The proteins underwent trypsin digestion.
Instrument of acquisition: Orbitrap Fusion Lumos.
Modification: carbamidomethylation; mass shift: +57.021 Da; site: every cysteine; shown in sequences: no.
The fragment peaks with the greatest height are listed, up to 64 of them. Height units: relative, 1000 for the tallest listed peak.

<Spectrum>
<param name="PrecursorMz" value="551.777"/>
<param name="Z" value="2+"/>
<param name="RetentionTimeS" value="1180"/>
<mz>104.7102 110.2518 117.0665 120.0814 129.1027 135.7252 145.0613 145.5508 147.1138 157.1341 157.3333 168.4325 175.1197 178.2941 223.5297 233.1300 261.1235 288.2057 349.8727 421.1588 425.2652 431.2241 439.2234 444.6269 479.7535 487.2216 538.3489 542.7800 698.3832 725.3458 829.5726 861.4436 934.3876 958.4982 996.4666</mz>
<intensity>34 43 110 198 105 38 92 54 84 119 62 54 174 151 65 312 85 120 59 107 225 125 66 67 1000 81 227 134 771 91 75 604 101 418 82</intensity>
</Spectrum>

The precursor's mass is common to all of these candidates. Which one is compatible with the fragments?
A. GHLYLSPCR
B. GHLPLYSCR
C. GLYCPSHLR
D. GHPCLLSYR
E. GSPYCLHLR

E

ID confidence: 99%
Assignments:
- 479.7535: y(7)^2
- 698.3832: y(5)
- 861.4436: y(6)
- 958.4982: y(7)
- 233.1300: PY-CO internal
- 538.3489: y(4)
- 425.2652: y(3)
- 175.1197: y(1)
- 542.7800: p-H2O^2
- 431.2241: y(6)^2
- 288.2057: y(2)
- 117.0665: a(2)
- 421.1588: PYC internal
- 145.0613: b(2)
- 261.1235: PY internal